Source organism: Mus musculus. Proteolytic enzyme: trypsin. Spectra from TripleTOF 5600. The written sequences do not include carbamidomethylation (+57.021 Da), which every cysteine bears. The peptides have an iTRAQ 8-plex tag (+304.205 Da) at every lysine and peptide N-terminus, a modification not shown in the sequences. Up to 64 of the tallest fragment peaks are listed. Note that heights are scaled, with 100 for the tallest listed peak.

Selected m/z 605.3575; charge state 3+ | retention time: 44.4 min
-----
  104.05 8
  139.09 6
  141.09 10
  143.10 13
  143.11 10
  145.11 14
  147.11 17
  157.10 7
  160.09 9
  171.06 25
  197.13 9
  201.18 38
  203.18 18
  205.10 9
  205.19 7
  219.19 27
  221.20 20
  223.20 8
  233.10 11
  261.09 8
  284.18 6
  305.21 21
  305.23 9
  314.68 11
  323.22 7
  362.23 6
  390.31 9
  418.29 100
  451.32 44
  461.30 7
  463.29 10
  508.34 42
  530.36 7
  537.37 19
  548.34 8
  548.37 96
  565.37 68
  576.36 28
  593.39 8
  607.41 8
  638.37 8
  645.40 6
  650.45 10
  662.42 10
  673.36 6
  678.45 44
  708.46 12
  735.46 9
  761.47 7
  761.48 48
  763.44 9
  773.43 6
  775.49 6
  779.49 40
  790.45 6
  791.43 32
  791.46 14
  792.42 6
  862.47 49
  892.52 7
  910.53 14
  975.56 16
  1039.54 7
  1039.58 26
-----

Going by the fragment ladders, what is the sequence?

Taking the precursor at m/z 605.3575 with its charge of 3+, we get a neutral mass of 1813.051 Da.

y series, C-terminal end first, starting from the mass of water plus a proton (19.018):
y1 451.32: +432.30 = K(+304.21)
y2 548.37: +97.05 = P
y3 662.42: +114.05 = N
y4 775.49: +113.07 = L/I
Gap from the last y ion to MH+: 1038.57 = a gap of unknown composition

b series, reading in from the N-terminus, initial value a proton (1.007):
b1 418.29: +417.28 = L/I with the terminal +304.21
b2 565.37: +147.08 = F
b3 678.45: +113.08 = L/I
b4 779.49: +101.04 = T
b5 910.53: +131.04 = M
b6 1039.58: +129.05 = E

LFLTMEINPK matches; calculated mass 1813.063 Da. Caveat: nothing in these steps tells L from I.

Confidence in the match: very high, 99%
Explained peaks: 104.05 -> imm(M), 233.10 -> internal-TM, 305.21 -> whole tag, 390.31 -> a1, 418.29 -> b1, 451.32 -> y1, 530.36 -> y2-H2O, 537.37 -> a2, 548.37 -> y2, 565.37 -> b2, 645.40 -> y3-NH3, 650.45 -> a3, 662.42 -> y3, 678.45 -> b3, 761.48 -> b4-H2O, 775.49 -> y4, 779.49 -> b4, 892.52 -> b5-H2O, 910.53 -> b5, 1039.58 -> b6